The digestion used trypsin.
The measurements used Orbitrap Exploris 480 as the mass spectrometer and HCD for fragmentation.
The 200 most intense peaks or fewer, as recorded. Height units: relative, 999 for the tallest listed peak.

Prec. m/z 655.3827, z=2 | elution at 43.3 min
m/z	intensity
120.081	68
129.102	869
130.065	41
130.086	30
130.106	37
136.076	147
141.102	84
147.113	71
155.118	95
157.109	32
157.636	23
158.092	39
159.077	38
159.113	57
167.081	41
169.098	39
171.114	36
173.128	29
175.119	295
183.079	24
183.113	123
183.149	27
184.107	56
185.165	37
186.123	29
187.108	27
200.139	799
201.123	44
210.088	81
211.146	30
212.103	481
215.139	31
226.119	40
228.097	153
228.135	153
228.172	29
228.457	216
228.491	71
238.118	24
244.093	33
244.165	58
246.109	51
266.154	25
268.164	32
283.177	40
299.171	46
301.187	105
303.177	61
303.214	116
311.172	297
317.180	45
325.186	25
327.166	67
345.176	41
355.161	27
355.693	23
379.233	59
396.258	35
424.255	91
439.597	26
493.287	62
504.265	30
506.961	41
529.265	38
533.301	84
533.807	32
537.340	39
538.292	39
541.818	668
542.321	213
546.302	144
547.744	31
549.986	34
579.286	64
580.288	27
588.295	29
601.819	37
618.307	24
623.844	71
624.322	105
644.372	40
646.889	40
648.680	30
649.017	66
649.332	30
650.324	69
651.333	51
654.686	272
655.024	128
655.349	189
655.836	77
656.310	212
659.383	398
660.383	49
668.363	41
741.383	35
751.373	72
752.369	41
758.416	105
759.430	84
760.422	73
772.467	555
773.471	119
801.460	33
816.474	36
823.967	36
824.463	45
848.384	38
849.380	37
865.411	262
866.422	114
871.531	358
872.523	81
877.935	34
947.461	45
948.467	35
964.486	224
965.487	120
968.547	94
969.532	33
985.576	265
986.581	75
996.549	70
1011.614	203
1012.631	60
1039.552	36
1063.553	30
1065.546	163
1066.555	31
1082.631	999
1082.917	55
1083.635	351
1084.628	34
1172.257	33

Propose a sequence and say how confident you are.
NLPNVIINEKR (prob. 0.99)

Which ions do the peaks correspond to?
y1 +R (175.119), y2 +K (303.214), y4 +NE (546.302), y5 +I (659.383), y6 +I (772.467), y7 +V (871.531), y8 +N (985.576), y8++ (493.287), y9 +P (1082.631), y9++ (541.818), b2 +NL (228.135), b3 +P (325.186), b5 +NV (538.292), y1-H2O (157.109), y1-NH3 (158.092), y4-NH3 (529.265), y8-NH3 (968.547), y9-NH3++ (533.301), a2 (200.139), internal LP-CO (183.149), internal PN-CO (184.107), internal LP (211.146), internal PN (212.103), internal NE (244.093), internal PNV (311.172), internal LPNV (424.255), internal PNVII (537.340), y9-NH3++ isotope (533.807), y9++ isotope (542.321), y5 isotope (660.383), y6 isotope (773.471), y8 isotope (986.581), y9 isotope (1083.635)

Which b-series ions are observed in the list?
b2, b3 and b5.

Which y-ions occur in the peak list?
y1, y2, y4, y5, y6, y7, y8 and y9.